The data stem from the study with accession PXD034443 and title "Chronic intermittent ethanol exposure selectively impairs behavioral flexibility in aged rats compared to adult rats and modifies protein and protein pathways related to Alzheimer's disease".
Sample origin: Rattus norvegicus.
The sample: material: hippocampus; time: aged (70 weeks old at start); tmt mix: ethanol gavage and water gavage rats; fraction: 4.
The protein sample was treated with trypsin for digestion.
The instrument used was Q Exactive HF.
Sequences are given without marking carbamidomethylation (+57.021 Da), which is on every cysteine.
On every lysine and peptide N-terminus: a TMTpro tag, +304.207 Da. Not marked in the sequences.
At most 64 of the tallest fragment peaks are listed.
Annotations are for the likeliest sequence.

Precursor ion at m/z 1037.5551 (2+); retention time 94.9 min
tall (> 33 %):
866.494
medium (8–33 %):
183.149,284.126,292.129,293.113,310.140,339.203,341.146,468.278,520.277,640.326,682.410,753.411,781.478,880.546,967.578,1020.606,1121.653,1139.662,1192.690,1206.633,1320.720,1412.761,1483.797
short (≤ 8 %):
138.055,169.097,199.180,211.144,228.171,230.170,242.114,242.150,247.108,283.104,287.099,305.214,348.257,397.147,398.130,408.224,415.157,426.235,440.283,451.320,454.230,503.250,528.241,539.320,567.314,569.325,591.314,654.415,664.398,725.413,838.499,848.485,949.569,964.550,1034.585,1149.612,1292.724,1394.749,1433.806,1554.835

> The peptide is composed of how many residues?
17 residues.

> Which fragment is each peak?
[(310.140, "y2"), (520.277, "y4"), (591.314, "y5"), (468.278, "b1"), (569.325, "b2"), (682.410, "b3"), (781.478, "b4"), (880.546, "b5"), (967.578, "b6"), (1139.662, "b8"), (1412.761, "b11"), (1483.797, "b12"), (1554.835, "b13"), (292.129, "y2-18"), (293.113, "y2-17"), (503.250, "y4-17"), (664.398, "b3-18"), (949.569, "b6-18"), (1020.606, "b7-18"), (1121.653, "b8-18"), (1192.690, "b9-18"), (1394.749, "b11-18"), (440.283, "a1"), (654.415, "a3"), (339.203, "internal PLQ"), (305.214, "tag ion")]

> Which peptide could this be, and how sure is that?
1) YTIVVSATASDAAPLQY: almost certain